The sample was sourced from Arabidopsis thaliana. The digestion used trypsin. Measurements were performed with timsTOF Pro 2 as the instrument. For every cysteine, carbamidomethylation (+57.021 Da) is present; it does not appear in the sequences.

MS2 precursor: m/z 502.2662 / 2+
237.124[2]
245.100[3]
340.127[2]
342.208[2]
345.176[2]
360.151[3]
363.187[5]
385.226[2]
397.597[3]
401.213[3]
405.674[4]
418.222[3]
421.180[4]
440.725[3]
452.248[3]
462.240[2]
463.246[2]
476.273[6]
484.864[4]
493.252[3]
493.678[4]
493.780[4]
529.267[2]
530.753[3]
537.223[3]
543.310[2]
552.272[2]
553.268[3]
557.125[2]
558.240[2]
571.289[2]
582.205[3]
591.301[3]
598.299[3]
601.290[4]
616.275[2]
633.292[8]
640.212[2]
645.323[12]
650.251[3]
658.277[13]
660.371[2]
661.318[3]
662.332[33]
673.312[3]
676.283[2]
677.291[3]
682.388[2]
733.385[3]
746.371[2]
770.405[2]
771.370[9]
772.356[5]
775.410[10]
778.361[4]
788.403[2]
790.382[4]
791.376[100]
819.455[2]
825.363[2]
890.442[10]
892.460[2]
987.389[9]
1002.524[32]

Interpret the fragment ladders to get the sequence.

For the precursor at m/z 502.2662 in charge state 2+, the neutral mass is 1002.518 Da.

y ions, from the C-terminus, starting at water plus a proton (19.018):
y 363.187: +344.169 = unidentified residues
y 476.273: +113.086 = L/I
y 591.301: +115.028 = D
y 662.332: +71.031 = A
y 791.376: +129.044 = E
y 890.442: +99.066 = V
Remainder from the last y ion to MH+: 113.08 = L/I

Reading from the N-terminal end, the b series starts at a proton (1.007):
b 342.208: +341.201 = unidentified residues
b 770.405: +428.197 = unidentified residues
Whole peptide (MH+, less water) minus the last b ion: 215.11 = tentatively K + S, or N + T, or Q + S, order unknown

The complement of y 363.187 lies 129.06 from b 770.405: E

What the steps support is LVEADLE<gap 215.11>; they leave the rest open. Leu and Ile weigh the same, so both are written L.

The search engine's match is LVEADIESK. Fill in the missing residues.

The gap of 215.11 is SK, calculated 215.127.
Its calculated mass is 1002.523 Da, and the precursor gives 1002.518.

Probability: 99%
Fragment annotation: b3 at 342.208, y3-H2O at 345.176, y3 at 363.187, y4 at 476.273, y5 at 591.301, y6 at 662.332, b7 at 770.405, y7 at 791.376, y8 at 890.442